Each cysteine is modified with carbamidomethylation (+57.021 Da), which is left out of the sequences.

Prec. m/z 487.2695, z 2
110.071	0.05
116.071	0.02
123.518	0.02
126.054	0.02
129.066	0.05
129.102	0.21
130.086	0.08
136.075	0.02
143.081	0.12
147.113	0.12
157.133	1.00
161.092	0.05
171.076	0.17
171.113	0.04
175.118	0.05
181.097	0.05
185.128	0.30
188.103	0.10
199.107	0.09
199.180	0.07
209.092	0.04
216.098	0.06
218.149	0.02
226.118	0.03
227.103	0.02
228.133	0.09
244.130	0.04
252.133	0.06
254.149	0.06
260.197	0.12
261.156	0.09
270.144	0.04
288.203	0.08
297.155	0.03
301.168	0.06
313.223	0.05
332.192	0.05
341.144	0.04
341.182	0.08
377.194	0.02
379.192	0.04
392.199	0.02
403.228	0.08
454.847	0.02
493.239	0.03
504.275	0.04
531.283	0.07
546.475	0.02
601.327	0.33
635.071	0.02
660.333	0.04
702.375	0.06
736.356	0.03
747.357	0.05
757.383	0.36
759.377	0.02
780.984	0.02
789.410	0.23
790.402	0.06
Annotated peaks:
  129.102 y1-H2O
  130.086 y1-NH3
  143.081 int AA
  147.113 y1
  157.133 a2
  171.113 int TP-CO
  181.097 int TP-H2O
  185.128 b2
  199.107 int TP
  244.130 y2-NH3
  252.133 int PTA-H2O
  254.149 b3-H2O
  261.156 y2
  270.144 int PTA
  301.168 y6^2
  332.192 y3
  341.182 int PTAA
  403.228 y4
  504.275 y5
  601.327 y6
  702.375 y7
  789.410 y8
Candidate sequences: {"AISTPTAANK": 0.99}
Modified residues: none
Elemental formula: C41H72N12O15
Bond coverage: 8 of 9
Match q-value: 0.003
Measured neutral mass: 972.524 Da
Residues whose order the peaks leave open: A1-I2

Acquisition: Proteolytic enzyme: trypsin. Measurements were performed with Q Exactive as the instrument. Multiply charged fragments may be listed at their singly charged m/z, since the data were charge-deconvoluted.